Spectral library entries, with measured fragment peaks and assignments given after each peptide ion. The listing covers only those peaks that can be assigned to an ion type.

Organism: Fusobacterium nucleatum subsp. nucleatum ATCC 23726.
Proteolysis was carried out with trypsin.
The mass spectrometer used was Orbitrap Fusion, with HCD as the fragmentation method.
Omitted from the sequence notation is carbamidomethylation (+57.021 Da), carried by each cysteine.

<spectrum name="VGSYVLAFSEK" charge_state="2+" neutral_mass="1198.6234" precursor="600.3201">
<peaks>
  <ion mz="120.081" intensity="19" annotation="immonium F"/>
  <ion mz="129.102" intensity="22" annotation="a2"/>
  <ion mz="136.076" intensity="100" annotation="immonium Y"/>
  <ion mz="147.113" intensity="14" annotation="y1"/>
  <ion mz="157.097" intensity="20" annotation="b2"/>
  <ion mz="223.108" intensity="23" annotation="int. SY-CO"/>
  <ion mz="226.119" intensity="12" annotation="b3-H2O"/>
  <ion mz="244.129" intensity="16" annotation="b3"/>
  <ion mz="251.103" intensity="12" annotation="int. SY"/>
  <ion mz="258.145" intensity="8" annotation="y2-H2O"/>
  <ion mz="290.114" intensity="12" annotation="int. GSY-H2O"/>
  <ion mz="308.124" intensity="8" annotation="int. GSY"/>
  <ion mz="363.188" intensity="27" annotation="y3"/>
  <ion mz="379.198" intensity="11" annotation="a4"/>
  <ion mz="389.182" intensity="8" annotation="b4-H2O"/>
  <ion mz="407.193" intensity="10" annotation="b4"/>
  <ion mz="510.256" intensity="26" annotation="y4"/>
  <ion mz="581.294" intensity="33" annotation="y5"/>
  <ion mz="694.378" intensity="44" annotation="y6"/>
  <ion mz="793.447" intensity="32" annotation="y7"/>
  <ion mz="956.510" intensity="8" annotation="y8"/>
  <ion mz="1100.563" intensity="15" annotation="y10"/>
</peaks>
</spectrum>
Certainty: 99%

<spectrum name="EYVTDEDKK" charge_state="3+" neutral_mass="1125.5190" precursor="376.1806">
<peaks>
  <ion mz="129.102" intensity="75" annotation="y1-H2O"/>
  <ion mz="130.086" intensity="22" annotation="y1-NH3"/>
  <ion mz="136.076" intensity="100" annotation="immonium Y"/>
  <ion mz="147.113" intensity="26" annotation="y1"/>
  <ion mz="257.198" intensity="6" annotation="y2-H2O"/>
  <ion mz="265.119" intensity="11" annotation="a2"/>
  <ion mz="275.208" intensity="29" annotation="y2"/>
  <ion mz="360.104" intensity="5" annotation="int. DED"/>
  <ion mz="373.172" intensity="9" annotation="int. EDK"/>
  <ion mz="390.236" intensity="9" annotation="y3"/>
  <ion mz="501.268" intensity="9" annotation="y4-H2O"/>
  <ion mz="519.278" intensity="11" annotation="y4"/>
  <ion mz="634.306" intensity="19" annotation="y5"/>
  <ion mz="735.354" intensity="19" annotation="y6"/>
</peaks>
</spectrum>
Certainty: 99%

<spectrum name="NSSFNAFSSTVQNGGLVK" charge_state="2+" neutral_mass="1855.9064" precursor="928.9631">
<peaks>
  <ion mz="186.088" intensity="23" annotation="int. NA"/>
  <ion mz="202.083" intensity="66" annotation="b2"/>
  <ion mz="228.135" intensity="21" annotation="int. VQ"/>
  <ion mz="262.119" intensity="26" annotation="int. FN"/>
  <ion mz="271.104" intensity="61" annotation="b3-H2O"/>
  <ion mz="333.157" intensity="28" annotation="int. FNA"/>
  <ion mz="473.309" intensity="43" annotation="y5"/>
  <ion mz="587.354" intensity="47" annotation="y6"/>
  <ion mz="604.238" intensity="23" annotation="b6-NH3"/>
  <ion mz="698.386" intensity="31" annotation="y7-NH3"/>
  <ion mz="715.412" intensity="39" annotation="y7"/>
  <ion mz="814.480" intensity="28" annotation="y8"/>
  <ion mz="915.528" intensity="27" annotation="y9"/>
  <ion mz="1002.559" intensity="43" annotation="y10"/>
  <ion mz="1089.592" intensity="100" annotation="y11"/>
  <ion mz="1236.661" intensity="73" annotation="y12"/>
  <ion mz="1307.697" intensity="27" annotation="y13"/>
  <ion mz="1421.736" intensity="25" annotation="y14"/>
</peaks>
</spectrum>
Certainty: 99%

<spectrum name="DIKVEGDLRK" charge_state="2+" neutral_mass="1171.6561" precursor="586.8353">
<peaks>
  <ion mz="129.102" intensity="100" annotation="y1-H2O"/>
  <ion mz="147.113" intensity="4" annotation="y1"/>
  <ion mz="201.124" intensity="37" annotation="a2"/>
  <ion mz="229.119" intensity="4" annotation="b2"/>
  <ion mz="242.187" intensity="4" annotation="int. IK"/>
  <ion mz="357.214" intensity="6" annotation="b3"/>
  <ion mz="408.733" intensity="10" annotation="y7++"/>
  <ion mz="416.299" intensity="56" annotation="y3"/>
  <ion mz="438.272" intensity="5" annotation="b4-H2O"/>
  <ion mz="456.282" intensity="12" annotation="b4"/>
  <ion mz="464.268" intensity="5" annotation="y8-NH3++"/>
  <ion mz="472.781" intensity="25" annotation="y8++"/>
  <ion mz="529.323" intensity="7" annotation="y9++"/>
  <ion mz="699.380" intensity="6" annotation="y6-H2O"/>
  <ion mz="717.390" intensity="56" annotation="y6"/>
  <ion mz="757.371" intensity="5" annotation="b7"/>
  <ion mz="816.459" intensity="75" annotation="y7"/>
  <ion mz="944.553" intensity="18" annotation="y8"/>
</peaks>
</spectrum>
Certainty: 99%